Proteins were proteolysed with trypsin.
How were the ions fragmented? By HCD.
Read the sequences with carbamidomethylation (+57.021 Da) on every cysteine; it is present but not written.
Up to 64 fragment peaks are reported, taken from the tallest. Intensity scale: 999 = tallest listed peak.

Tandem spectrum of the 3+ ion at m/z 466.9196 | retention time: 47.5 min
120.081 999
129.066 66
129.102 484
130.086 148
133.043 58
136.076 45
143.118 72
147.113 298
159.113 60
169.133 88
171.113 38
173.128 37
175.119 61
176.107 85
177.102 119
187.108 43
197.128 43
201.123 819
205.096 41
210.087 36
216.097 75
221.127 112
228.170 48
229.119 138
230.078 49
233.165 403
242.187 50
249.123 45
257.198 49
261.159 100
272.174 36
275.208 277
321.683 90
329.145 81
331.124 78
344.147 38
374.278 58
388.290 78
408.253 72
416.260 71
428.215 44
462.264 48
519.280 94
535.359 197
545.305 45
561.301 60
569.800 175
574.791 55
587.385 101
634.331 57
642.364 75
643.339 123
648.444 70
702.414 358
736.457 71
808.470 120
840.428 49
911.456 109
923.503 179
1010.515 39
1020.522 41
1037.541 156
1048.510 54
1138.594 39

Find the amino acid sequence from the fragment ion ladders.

With a charge of 3+, the precursor at m/z 466.9196 amounts to 1397.737 Da as a neutral molecule.

For the y series, read from the C-terminus and start from water plus a proton (19.018):
y1 147.113: +128.095 = K
y2 275.208: +128.095 = K
y3 388.290: +113.082 = L/I
y4 535.359: +147.069 = F
y5 648.444: +113.085 = L/I
y6 808.470: +160.026 = C(+57.02)
y7 923.503: +115.033 = D
y8 1037.541: +114.038 = N
y9 1138.594: +101.053 = T
MH+ - last y ion: 260.15 = a gap that may be F + L/I (this step gives no order)

These singly charged ions give only part of the sequence: [260.15 Da]TNDCLFLKK. Leu and Ile weigh the same, so both are written L.

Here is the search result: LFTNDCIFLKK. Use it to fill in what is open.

- LF: calculated 260.152, observed 260.15
Its calculated mass is 1397.738 Da, and the precursor gives 1397.737.

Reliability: 99%
Explained peaks: imm(F) at 120.081; y1-H2O at 129.102; y1-NH3 at 130.086; imm(C(cam)) at 133.043; y1 at 147.113; int. TN at 216.097; int. FT-CO at 221.127; int. ND at 230.078; a2 at 233.165; int. LK at 242.187; int. FT at 249.123; y2-H2O at 257.198; b2 at 261.159; y2 at 275.208; int. TND at 331.124; y3 at 388.290; y8++ at 519.280; y4 at 535.359; y9++ at 569.800; y10-H2O++ at 634.331; y10++ at 643.339; y5 at 648.444; y6 at 808.470; y7 at 923.503; y8-NH3 at 1020.522; y8 at 1037.541; y9 at 1138.594